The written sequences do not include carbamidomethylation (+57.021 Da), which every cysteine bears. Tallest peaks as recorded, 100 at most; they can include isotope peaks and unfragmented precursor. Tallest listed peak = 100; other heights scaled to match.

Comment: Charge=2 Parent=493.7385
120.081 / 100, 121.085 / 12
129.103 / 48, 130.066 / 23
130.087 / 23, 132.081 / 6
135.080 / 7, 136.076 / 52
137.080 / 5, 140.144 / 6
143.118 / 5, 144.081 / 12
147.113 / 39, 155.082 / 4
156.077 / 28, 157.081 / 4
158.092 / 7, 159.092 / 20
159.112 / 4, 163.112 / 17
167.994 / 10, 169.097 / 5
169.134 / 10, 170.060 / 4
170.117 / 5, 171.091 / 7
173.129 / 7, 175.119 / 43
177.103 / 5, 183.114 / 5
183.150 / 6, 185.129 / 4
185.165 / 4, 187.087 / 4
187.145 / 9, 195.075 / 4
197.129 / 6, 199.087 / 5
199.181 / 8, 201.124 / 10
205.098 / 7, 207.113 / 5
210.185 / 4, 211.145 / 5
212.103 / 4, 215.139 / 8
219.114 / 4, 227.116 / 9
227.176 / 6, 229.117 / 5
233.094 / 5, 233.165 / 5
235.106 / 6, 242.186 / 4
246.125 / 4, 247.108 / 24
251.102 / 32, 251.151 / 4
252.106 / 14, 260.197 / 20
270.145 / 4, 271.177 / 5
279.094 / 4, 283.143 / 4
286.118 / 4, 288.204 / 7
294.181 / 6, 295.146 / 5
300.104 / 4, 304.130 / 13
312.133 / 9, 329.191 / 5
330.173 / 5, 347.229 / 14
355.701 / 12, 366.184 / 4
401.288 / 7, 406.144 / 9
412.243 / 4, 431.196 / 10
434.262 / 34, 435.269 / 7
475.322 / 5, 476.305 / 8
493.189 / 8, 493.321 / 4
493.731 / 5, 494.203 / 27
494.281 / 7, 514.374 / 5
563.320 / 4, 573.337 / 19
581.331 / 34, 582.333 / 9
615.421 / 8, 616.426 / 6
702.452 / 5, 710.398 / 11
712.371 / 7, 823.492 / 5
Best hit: [Gln->pyro-Glu]-QYMFSSLK, probability 99%
Monoisotopic mass: 985.4579 Da
Error: +4.6 ppm
Matched intensity: 40%
Bond coverage: 6 of 7
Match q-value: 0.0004
Taxon: Homo sapiens
Order not fixed by the main ion series: Q1-Y2
Explained peaks:
Imm-F: 120.081
Imm-Y: 136.076
y1-H2O: 129.103
y1: 147.113
y4: 434.262
y5: 581.331
a2: 247.108
y1-NH3: 130.087
y2: 260.197
y3: 347.229
Imm-F 13C: 121.085
b3: 406.144
y5 13C: 582.333
y6: 712.371
y4 13C: 435.269
Imm-Y 13C: 137.080
y2-H2O: 242.186
y5-H2O: 563.320

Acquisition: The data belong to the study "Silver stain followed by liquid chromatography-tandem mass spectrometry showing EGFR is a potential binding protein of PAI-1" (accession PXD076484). Organism(s): Homo sapiens. Experimental condition: strain: Panc-1; material: pancreatic ductal adenocarcinoma cells; treatment: pull-down with bait Flag-PAI-1; extract: anti-Flag immunoprecipitate. Protease: trypsin. Recorded with HCD fragmentation (instrument: Q Exactive Plus).